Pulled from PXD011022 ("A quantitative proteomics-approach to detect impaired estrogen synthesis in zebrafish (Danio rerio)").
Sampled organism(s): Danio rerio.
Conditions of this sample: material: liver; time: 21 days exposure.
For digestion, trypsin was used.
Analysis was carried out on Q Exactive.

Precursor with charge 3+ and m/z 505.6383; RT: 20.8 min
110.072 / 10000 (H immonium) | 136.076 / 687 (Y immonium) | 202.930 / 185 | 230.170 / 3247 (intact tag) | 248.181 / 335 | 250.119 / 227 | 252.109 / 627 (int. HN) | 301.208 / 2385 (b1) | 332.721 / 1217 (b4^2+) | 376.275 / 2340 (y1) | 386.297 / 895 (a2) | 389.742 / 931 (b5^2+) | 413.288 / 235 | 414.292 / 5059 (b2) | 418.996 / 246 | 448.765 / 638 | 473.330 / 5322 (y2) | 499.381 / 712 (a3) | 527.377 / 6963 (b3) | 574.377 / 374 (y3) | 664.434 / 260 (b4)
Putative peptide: [+229.1629]-AIIHNYTPK[+229.1629] (prob. 99%)
Modifications: a TMT 6/10/11-plex tag on the N-terminus and a TMT 6/10/11-plex tag on K9; Elemental formula: C65[13C]8H117N15[15N]2O17; Calculated monoisotopic mass: 1513.9022 Da; Precursor error: -6.0 ppm; Share of listed intensity explained: 96%; Bond coverage: 8 of 8; Order taken from the database: none